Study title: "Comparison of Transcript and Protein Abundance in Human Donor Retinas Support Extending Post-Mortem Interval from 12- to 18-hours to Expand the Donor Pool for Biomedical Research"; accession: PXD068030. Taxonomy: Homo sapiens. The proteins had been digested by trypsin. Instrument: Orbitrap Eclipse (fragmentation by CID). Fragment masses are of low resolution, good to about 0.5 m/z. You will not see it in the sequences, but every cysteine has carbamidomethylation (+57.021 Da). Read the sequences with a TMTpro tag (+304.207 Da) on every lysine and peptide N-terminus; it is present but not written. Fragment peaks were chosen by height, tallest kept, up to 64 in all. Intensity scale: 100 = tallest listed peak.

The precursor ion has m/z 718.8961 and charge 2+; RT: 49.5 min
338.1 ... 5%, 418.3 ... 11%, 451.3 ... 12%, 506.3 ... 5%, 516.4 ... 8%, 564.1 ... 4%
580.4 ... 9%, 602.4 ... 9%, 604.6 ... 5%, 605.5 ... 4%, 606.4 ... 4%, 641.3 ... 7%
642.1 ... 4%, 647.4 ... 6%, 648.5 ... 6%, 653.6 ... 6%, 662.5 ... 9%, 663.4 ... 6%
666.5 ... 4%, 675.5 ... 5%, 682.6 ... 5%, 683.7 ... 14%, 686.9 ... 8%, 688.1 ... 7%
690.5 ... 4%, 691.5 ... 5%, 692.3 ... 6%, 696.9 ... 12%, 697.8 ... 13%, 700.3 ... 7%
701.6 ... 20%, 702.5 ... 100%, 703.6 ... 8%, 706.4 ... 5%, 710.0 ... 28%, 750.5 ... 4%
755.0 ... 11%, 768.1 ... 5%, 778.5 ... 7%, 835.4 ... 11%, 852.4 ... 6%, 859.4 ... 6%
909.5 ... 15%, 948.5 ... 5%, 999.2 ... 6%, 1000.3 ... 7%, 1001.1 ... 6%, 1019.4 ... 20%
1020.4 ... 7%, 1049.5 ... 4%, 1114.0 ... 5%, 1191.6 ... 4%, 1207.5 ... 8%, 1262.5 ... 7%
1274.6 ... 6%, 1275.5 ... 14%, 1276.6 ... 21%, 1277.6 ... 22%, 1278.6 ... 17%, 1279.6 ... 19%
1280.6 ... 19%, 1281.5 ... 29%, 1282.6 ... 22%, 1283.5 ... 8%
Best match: ICQELTAAAR
ID confidence: 90%
Calculated monoisotopic mass: 1435.7778 Da; Share of listed intensity explained: 17%; Bonds covered: 8 of 9; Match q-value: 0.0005; Protein: Threonine--tRNA ligase, mitochondrial (TARS2, Q9BW92); Protein's organism: Homo sapiens; Residues the ladder does not order: none
Interpreted peaks:
602.4  y6
859.4  y8
1019.4  y9
418.3  b1
706.4  b3
835.4  b4
948.5  b5
1049.5  b6
1191.6  b8
1262.5  b9
710.0  prec-H2O++
1020.4  y9 isotope